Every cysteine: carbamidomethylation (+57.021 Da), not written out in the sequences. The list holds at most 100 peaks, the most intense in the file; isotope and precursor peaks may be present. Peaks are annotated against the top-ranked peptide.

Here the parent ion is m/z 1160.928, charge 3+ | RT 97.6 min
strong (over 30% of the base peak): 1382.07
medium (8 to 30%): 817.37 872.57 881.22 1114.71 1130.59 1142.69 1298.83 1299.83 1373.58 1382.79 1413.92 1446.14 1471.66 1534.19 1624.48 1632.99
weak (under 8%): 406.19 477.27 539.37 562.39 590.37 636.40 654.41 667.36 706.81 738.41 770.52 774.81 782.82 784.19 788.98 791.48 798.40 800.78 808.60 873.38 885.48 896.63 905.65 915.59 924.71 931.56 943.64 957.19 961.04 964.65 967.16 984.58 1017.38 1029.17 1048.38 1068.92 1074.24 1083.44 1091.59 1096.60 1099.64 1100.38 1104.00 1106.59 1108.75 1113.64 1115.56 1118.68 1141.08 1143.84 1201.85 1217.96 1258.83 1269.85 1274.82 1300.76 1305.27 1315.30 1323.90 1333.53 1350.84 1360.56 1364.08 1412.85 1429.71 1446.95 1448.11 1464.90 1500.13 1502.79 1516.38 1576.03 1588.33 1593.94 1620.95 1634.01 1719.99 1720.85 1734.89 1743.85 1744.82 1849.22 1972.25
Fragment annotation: 539.37: y5+, 654.41: y6+ +D, 791.48: y7+ +H, 1114.71: y10+ +PIL, 1201.85: y11+ +S, 1298.83: y12+ +P, 1412.85: y13+ +N, 1632.99: y15+ +GY, 817.37: y15++, 1269.85: y24++, 1305.27: y25++ +A, 1382.07: y27++ +PG, 1446.14: y28++ +K, 477.27: b4+, 590.37: b5+ +L, 872.57: b8+ +KPG, 943.64: b9+ +A, 1620.95: b16+, 1719.99: b17+ +V, 1849.22: b18+ +Q(deam), 1471.66: b28++, 1624.48: b31++ +YAA, 636.40: y6-H2O+, 1373.58: y27-H2O++, 873.38: b8+ isotope, 1115.56: y10+ isotope, 1299.83: y12+ isotope, 1634.01: y15+ isotope, 1720.85: b17+ isotope
ID: ALEYLKPGASITTTSSVQ(deam)GYNPSPILHDYAASK [40%]; else ALEYLKPGASITTTSSVQGYN(deam)PSPILHDYAASK [35%]; else ALEYLKPGASITTTSSVQGYNPSPILHDYAASK selected as M+1 [15%]
Protein match: Oxidoreductase, short chain dehydrogenase/reductase family protein (NWMN_2229, A0A0H3KEP6); Protein positions: 170-202; Organism: Staphylococcus aureus; Precursor neutral mass: 3479.762 Da

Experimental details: The sample under study is from Staphylococcus aureus subsp. aureus str. Newman. Digestion protease: trypsin. Fragmentation mode: CID. MS2 resolution: low (0.5 m/z tolerance).